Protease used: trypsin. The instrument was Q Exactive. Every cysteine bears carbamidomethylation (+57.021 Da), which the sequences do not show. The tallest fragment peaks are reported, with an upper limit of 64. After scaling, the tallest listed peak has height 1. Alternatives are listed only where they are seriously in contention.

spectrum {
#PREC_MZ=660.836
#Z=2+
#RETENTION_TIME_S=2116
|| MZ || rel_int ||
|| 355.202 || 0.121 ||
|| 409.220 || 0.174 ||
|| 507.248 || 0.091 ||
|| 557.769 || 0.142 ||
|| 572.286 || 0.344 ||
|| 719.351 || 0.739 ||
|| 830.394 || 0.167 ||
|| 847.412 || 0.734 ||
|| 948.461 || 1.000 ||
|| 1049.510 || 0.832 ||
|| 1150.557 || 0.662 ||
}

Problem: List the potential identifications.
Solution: GLTTTQFYFSR (0.99)

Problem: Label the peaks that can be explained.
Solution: 355.20 b4-H2O | 409.22 y3 | 572.29 y4 | 719.35 y5 | 847.41 y6 | 948.46 y7 | 1049.51 y8 | 1150.56 y9

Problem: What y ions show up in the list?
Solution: y3, y4, y5, y6, y7, y8 and y9.

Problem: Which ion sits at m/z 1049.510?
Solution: The peak at m/z 1049.510 comes from y8, that is, the last 8 residues (TTQFYFSR), charge 1+.